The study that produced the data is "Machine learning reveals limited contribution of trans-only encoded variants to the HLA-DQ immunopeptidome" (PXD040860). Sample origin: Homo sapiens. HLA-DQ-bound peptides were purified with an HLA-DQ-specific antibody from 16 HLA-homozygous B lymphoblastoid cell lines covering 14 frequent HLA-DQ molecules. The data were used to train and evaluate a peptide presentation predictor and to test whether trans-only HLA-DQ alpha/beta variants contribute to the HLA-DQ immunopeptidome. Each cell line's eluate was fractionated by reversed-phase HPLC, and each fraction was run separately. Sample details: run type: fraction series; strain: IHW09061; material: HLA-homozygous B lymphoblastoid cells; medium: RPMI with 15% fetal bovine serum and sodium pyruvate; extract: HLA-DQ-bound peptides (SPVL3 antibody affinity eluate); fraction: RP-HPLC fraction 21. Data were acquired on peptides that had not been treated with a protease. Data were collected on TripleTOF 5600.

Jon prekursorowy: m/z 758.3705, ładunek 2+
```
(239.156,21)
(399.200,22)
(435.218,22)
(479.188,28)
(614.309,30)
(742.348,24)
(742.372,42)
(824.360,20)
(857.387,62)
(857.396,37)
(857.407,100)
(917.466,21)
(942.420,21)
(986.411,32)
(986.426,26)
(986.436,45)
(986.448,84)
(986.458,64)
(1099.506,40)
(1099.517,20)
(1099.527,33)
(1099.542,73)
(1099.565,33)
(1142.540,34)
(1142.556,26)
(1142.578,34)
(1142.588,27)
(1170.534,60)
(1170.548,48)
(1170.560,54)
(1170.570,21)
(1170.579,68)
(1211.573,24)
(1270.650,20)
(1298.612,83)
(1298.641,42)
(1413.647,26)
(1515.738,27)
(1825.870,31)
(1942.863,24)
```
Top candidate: (ac)-AARSWQDELAQQA (near certain)
Modifications: acetylation on the N-terminus
Molecular formula: C64H98N20O23
Error: +9.9 ppm
Matched intensity: 26%
Source protein: Protein LYRIC (MTDH, Q86UE4)
Precursor neutral mass: 1514.726 Da
Residues whose order the peaks leave open: A1-W5, Q12-A13
Marked peaks:
399.200 y4-H2O
614.309 b5
742.372 b6
857.387 b7
986.436 b8
1099.517 b9
1142.556 a10
1170.548 b10
1298.612 b11
1515.738 precursor